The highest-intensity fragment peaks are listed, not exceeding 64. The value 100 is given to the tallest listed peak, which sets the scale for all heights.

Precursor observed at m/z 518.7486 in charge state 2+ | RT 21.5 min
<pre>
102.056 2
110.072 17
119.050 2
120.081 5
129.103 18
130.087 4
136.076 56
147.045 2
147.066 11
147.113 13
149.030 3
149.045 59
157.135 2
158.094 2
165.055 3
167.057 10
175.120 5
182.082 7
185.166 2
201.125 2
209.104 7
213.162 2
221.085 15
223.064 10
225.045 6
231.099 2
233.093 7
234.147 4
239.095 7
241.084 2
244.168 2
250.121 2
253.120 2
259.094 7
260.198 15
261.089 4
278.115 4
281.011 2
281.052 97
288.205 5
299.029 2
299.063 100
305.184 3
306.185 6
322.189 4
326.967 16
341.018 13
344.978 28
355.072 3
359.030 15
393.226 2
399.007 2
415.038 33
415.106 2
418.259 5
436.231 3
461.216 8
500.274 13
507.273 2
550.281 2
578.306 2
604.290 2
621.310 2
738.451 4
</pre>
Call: YNNAIHAAY
Confidence in the match: 45%
Lower-ranked matches: something else 55%
Ions assigned: {"182.082": "y1+", "253.120": "y2+", "461.216": "y4+", "278.115": "b2+", "261.089": "b2-NH3+", "250.121": "a2+", "110.072": "Imm-H", "136.076": "Imm-Y"}

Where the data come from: The sample comes from Saccharomyces cerevisiae. Sample conditions: material: mitochondria; genotype: fmp40 deletion; method: Orbitrap Exploris 480, DDA positive mode. The protease here was trypsin. The peptide ions were fragmented by HCD.